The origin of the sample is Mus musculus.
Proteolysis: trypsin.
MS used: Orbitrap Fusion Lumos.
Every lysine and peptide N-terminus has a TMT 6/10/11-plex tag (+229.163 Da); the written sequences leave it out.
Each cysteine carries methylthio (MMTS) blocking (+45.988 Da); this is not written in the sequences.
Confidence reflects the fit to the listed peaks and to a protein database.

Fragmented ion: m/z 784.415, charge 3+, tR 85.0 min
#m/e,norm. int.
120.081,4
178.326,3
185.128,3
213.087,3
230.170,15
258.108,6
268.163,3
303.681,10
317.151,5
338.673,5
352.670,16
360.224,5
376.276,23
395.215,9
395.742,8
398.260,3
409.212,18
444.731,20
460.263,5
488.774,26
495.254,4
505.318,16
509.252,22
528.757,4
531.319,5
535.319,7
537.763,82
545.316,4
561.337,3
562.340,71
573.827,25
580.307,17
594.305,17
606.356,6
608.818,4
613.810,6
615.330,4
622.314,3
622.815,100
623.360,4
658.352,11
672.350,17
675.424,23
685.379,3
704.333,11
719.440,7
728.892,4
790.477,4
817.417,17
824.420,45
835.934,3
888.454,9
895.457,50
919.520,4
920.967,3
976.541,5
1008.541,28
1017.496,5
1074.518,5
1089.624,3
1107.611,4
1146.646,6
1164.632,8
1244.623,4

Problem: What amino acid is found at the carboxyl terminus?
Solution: It is lysine (K).

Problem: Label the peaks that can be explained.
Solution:
  376.276 y1
  505.318 y2
  562.340 y3
  675.424 y4
  824.420 y5
  895.457 y6
  1008.541 y7
  1107.611 y8
  1164.632 y9
  317.151 b3^2+
  704.333 b4
  352.670 b4^2+
  817.417 b5
  409.212 b5^2+
  888.454 b6
  444.731 b6^2+
  1017.496 b7
  509.252 b7^2+
  1074.518 b8
  537.763 b8^2+
  594.305 b9^2+
  1244.623 b10
  622.815 b10^2+
  672.350 b11^2+
  728.892 b12^2+
  545.316 y3-NH3
  398.260 b2-H3PO4
  535.319 b3-H3PO4
  268.163 b3-H3PO4^2+
  606.356 b4-H3PO4
  303.681 b4-H3PO4^2+
  719.440 b5-H3PO4
  360.224 b5-H3PO4^2+
  790.477 b6-H3PO4
  395.742 b6-H3PO4^2+
  919.520 b7-H3PO4
  460.263 b7-H3PO4^2+
  976.541 b8-H3PO4
  488.774 b8-H3PO4^2+
  528.757 b8-H2O^2+
  1089.624 b9-H3PO4
  1146.646 b10-H3PO4
  573.827 b10-H3PO4^2+
  613.810 b10-H2O^2+
  623.360 b11-H3PO4^2+
  185.128 int. AL
  258.108 int. AEG
  230.170 intact tag

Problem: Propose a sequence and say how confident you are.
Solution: VS[+79.9663]HALAEGLGVIACIGEK
How sure: 0.99

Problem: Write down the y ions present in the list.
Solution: y1, y2, y3, y4, y5, y6, y7, y8 and y9.